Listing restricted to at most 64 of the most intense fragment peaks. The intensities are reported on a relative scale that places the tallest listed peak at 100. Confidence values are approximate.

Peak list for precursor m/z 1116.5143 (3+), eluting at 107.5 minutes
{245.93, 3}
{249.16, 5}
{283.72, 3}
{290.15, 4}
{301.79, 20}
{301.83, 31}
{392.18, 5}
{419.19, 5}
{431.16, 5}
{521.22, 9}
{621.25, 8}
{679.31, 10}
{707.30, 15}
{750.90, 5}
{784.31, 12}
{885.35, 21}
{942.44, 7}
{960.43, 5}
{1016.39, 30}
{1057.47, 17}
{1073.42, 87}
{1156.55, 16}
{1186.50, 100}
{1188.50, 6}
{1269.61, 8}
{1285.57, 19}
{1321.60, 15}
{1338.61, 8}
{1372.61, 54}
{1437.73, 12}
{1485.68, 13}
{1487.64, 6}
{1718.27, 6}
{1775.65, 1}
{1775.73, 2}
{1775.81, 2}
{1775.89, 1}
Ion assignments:
| m/z | ion |
|---|---|
| 290.15 | y(2) +DR |
| 419.19 | y(3) +E |
| 621.25 | y(5) +SD |
| 784.31 | y(6) +Y |
| 885.35 | y(7) +T |
| 1016.39 | y(8) +M |
| 1073.42 | y(9) +G |
| 1186.50 | y(10) +I |
| 1285.57 | y(11) +V |
| 1372.61 | y(12) +S |
| 1485.68 | y(13) +L |
| 942.44 | y(17)^2 |
| 392.18 | b(3) +LYD |
| 521.22 | b(4) +E |
| 707.30 | b(5) +W |
| 249.16 | a(2) |
| 679.31 | a(5) |
| 431.16 | internal DEW |
Candidates, best first:
#1 LYDEWPAGDDKSSLADVLSVIGMTYSDEDR [almost certain, 99%]
Theoretical neutral mass: 3346.5187 Da | Mass error: +0.7 ppm | Intensity explained: 71% | Bond coverage: 15 of 29 | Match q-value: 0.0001 | Protein: 26S proteasome regulatory subunit RPN1 (SMACR_04798, A0A8S9A7L0) | Residues: 112-141 | Residues whose order the peaks leave open: L1-D3, P6-S13, L14-V17, S26-D27, D29-R30

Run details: Sample species: Sordaria macrospora. Conditions of this sample: strain: R19027 (wild type); genotype: wild type; genome: PRJNA391581; material: mycelium; time: 7 days; medium: BMM liquid medium; method: trypsin digestion, pH 8. The proteins had been digested by trypsin.